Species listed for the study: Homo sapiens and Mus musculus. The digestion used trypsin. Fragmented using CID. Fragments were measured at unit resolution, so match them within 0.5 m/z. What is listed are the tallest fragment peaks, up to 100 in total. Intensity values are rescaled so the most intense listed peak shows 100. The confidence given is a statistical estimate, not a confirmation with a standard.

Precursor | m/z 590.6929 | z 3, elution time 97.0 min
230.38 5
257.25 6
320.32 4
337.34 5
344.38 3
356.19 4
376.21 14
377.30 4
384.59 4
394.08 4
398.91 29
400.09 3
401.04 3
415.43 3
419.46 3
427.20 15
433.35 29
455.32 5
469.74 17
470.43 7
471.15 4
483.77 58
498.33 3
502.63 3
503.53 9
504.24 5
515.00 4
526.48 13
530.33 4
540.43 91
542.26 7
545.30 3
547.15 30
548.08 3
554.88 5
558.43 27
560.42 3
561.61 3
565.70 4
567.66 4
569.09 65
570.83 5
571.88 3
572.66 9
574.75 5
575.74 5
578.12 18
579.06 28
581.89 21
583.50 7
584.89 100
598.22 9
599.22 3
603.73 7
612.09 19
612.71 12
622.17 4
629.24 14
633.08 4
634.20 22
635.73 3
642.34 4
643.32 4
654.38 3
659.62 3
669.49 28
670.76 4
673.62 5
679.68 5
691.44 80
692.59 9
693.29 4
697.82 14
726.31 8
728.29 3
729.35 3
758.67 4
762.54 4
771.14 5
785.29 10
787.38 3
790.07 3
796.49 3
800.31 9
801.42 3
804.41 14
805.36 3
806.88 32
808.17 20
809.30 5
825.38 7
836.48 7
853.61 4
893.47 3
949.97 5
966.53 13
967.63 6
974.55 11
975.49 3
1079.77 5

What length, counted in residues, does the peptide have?
The peptide has 13 residues.

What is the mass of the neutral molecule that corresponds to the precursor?
1769.057 Da; that is (m/z − 1.00728) times 3.

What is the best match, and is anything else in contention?
1. [TMT6plex]-RLPAEGLLGSNGK[TMT6plex] [99%]

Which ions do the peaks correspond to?
376.21 y1; 377.30 y1 isotope; 398.91 b5^2; 427.20 b6^2; 433.35 y2; 483.77 b7^2; 540.43 b8^2; 547.15 y3; 548.08 y3 isotope; 569.09 b9^2; 584.89 p-18^3; 612.71 b10^2; 634.20 y4; 669.49 b11^2; 691.44 y5; 692.59 y5 isotope; 697.82 b12^2; 796.49 b5; 804.41 y6; 805.36 y6 isotope; 966.53 b7; 967.63 b7 isotope; 974.55 y8; 975.49 y8 isotope; 1079.77 b8

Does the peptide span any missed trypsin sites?
It contains 1, located after R1.

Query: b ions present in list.
b5, b6, b7, b8, b9, b10, b11 and b12.